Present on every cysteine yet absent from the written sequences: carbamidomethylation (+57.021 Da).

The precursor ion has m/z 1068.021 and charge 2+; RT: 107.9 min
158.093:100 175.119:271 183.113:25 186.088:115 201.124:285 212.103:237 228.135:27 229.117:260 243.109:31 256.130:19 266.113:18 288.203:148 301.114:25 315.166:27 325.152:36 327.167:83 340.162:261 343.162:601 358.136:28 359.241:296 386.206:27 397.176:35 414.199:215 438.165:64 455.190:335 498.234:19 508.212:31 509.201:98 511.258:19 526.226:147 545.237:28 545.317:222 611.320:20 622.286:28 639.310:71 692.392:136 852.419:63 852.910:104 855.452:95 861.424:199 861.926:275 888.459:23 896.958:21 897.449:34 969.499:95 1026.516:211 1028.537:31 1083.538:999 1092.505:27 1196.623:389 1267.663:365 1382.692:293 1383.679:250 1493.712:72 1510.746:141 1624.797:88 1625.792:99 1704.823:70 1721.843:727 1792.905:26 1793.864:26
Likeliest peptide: DLNAPNQDALGGNYFWALR, probability 99%
PTMs: none
Theoretical neutral mass: 2134.0232 Da
Explained intensity: 90%
Cleavages seen: 17 of 18
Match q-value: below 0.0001
From protein: Outer membrane protein assembly factor BamA (bamA, A1B971)
Taxon: Paracoccus denitrificans
Neutral mass: 2134.027 Da
Peak labels: 158.093: y1-NH3+ | 175.119: y1+ | 186.088: int. NA | 201.124: a2+ | 212.103: int. PN | 228.135: int. LN | 229.117: b2+ | 243.109: int. NQ | 288.203: y2+ | 315.166: a3+ | 325.152: b3-H2O+ | 340.162: int. PNQ | 343.162: b3+ | 358.136: int. NQD | 359.241: y3+ | 386.206: a4+ | 397.176: b4-NH3+ | 414.199: b4+ | 455.190: int. PNQD | 511.258: b5+ | 526.226: int. PNQDA | 545.317: y4+ | 639.310: int. PNQDAL | 692.392: y5+ | 852.419: y15-H2O++ | 852.910: y15-NH3++ | 855.452: y6+ | 861.424: y15++ | 861.926: y15++ isotope | 969.499: y7+ | 1026.516: y8+ | 1083.538: y9+ | 1092.505: b11-NH3+ | 1196.623: y10+ | 1267.663: y11+ | 1382.692: y12+ | 1493.712: y13-NH3+ | 1510.746: y13+ | 1624.797: y14+ | 1625.792: y14+ isotope | 1704.823: y15-NH3+ | 1721.843: y15+

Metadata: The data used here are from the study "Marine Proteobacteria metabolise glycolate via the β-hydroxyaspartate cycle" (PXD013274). The sample was prepared from Paracoccus denitrificans PD1222. Sample conditions: strain: PD1222; material: cells; time: mid-exponential phase; extract: SDS lysate, tryptic peptides (SP3). Protease used: trypsin. The mass spectrometer used for acquisition was Q Exactive.